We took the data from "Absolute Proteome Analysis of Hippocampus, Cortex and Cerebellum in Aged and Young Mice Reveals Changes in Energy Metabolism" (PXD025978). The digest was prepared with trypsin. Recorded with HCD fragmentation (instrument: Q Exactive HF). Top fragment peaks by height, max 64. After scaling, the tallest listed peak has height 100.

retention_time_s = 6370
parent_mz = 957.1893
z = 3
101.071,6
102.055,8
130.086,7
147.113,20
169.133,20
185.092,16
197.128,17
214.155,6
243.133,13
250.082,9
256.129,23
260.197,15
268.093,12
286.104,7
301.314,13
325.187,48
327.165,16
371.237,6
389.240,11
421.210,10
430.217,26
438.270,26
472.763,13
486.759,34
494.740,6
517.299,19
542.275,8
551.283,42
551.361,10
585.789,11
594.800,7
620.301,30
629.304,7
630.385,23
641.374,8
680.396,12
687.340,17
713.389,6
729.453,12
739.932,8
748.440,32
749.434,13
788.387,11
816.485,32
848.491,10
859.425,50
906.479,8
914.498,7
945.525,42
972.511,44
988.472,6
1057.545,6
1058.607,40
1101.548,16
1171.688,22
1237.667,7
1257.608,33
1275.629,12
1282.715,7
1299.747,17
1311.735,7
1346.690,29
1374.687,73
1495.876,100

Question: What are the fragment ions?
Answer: y1 = 147.113 | y2 = 260.197 | y3 = 389.240 | y4 = 517.299 | y5 = 630.385 | y6 = 729.453 | y7 = 816.485 | y8 = 945.525 | y9 = 1058.607 | y10 = 1171.688 | y11 = 1299.747 | y13 = 1495.876 | y13(2+) = 748.440 | b6 = 687.340 | b7 = 788.387 | b8 = 859.425 | b8(2+) = 430.217 | b9 = 972.511 | b9(2+) = 486.759 | b10 = 1101.548 | b10(2+) = 551.283 | b11(2+) = 594.800 | b12 = 1275.629 | b13 = 1374.687 | b17(2+) = 906.479 | y1-NH3 = 130.086 | y11-NH3 = 1282.715 | y11-H2O(2+) = 641.374 | y13-NH3(2+) = 739.932 | b8-H2O(2+) = 421.210 | b10-H2O(2+) = 542.275 | b11-H2O(2+) = 585.789 | b12-H2O = 1257.608 | b12-H2O(2+) = 629.304 | a13 = 1346.690 | int(VP-CO) = 169.133 | int(VP) = 197.128 | int(EI) = 243.133 | int(PVQ) = 325.187 | int(PVQL) = 438.270 | int(PVQLLE) = 680.396 | immonium Q = 101.071 | immonium E = 102.055

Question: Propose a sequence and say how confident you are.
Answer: SSNREITAIESSVPVQLLESVLQELK (prob. 0.99)